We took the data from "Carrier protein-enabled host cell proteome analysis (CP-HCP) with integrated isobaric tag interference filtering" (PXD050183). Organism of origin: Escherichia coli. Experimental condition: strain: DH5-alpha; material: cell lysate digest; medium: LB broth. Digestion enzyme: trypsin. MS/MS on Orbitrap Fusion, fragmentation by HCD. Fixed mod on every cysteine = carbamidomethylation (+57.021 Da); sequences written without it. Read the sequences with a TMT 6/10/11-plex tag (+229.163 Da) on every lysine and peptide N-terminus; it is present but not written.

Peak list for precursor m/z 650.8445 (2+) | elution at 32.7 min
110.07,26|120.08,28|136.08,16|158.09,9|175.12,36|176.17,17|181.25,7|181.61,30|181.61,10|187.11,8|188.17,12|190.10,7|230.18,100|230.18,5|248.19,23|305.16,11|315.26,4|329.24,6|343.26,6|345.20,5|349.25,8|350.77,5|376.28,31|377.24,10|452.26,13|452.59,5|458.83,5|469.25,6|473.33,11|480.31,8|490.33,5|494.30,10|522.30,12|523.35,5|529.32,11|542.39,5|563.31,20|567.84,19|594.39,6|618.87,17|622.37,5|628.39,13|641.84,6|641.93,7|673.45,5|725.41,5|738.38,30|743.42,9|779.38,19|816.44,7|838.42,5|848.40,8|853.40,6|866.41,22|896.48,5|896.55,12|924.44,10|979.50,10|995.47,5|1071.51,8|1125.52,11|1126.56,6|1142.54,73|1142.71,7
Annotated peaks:
| m/z | ion |
|---|---|
| 175.12 | y1 |
| 522.30 | y4 |
| 738.38 | y6 |
| 853.40 | y7 |
| 924.44 | y8 |
| 377.24 | b1 |
| 563.31 | b3 |
| 779.38 | b5 |
| 866.41 | b6 |
| 979.50 | b7 |
| 1126.56 | b8 |
| 158.09 | y1-NH3 |
| 305.16 | y2-NH3 |
| 848.40 | b6-H2O |
| 349.25 | a1 |
| 838.42 | a6 |
| 641.84 | prec-H2O++ |
| 120.08 | immonium F |
Proposed sequence: FADSESLFR (prob. 0.99)
Mods: only the fixed ones
Theoretical neutral mass: 1299.6662 Da
Precursor error: +6.3 ppm
Explained intensity: 29%
Bond coverage: 7 of 8
From protein: Formate-dependent phosphoribosylglycinamide formyltransferase (purT, Q8XCJ9)